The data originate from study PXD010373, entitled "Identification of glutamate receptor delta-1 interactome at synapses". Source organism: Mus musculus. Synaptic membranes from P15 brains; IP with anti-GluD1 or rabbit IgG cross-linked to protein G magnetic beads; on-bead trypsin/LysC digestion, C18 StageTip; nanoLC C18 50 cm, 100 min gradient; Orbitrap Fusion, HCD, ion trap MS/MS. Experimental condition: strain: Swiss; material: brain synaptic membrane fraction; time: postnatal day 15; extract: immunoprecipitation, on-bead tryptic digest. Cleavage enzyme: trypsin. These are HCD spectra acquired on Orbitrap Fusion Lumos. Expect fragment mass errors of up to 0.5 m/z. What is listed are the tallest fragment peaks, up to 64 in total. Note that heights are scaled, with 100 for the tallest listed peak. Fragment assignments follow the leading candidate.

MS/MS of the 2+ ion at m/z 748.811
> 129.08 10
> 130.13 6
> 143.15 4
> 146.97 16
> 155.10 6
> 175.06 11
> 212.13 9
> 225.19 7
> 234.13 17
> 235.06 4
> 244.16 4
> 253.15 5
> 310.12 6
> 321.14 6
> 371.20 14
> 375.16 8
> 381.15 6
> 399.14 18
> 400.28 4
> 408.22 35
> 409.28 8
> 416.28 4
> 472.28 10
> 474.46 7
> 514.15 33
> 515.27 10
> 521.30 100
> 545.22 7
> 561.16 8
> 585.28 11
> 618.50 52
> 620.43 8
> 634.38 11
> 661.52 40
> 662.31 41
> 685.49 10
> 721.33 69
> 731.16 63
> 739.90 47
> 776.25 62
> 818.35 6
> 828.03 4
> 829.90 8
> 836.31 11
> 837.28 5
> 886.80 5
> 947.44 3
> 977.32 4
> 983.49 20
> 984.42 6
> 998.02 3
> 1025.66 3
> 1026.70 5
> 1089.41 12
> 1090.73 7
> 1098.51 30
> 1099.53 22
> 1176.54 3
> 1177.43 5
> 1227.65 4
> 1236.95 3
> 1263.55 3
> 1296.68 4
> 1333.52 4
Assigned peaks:
- y3 +SSK, 321.14
- y4 +S, 408.22
- y7 +PTD, 721.33
- y8 +D, 836.31
- y9 +F, 983.49
- y10 +D, 1098.51
- y11^2 +H, 618.50
- b2 +SS, 175.06
- b4 +SH, 399.14
- b5 +D, 514.15
- b7 +FD, 776.25
- b10 +PTD, 1089.41
- b10^2, 545.22
- b11 +S, 1176.54
- b12 +S, 1263.55
- y1-H2O, 129.08
- y8-H2O, 818.35
- b3-H2O, 244.16
- b4-H2O, 381.15
- b13-NH3, 1333.52
- a4, 371.20
- y1 or a2, 146.97
- y2 or a3, 234.13
- p-H2O^2, 739.90
- b4 iso1, 400.28
- y4 iso1, 409.28
- b5 iso1, 515.27
- y8 iso1, 837.28
- y9 iso1, 984.42
- y10 iso1, 1099.53
Possible peptides:
1. SSSHDFDPTDSSSK | 99%
Mods: none
Bonds covered: 9 of 13
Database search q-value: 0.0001
Source protein: Rho guanine nucleotide exchange factor 12 (Arhgef12, Q8R4H2)
Residues: 39-52
Order not fixed by the main ion series: P8-D10, S13-K14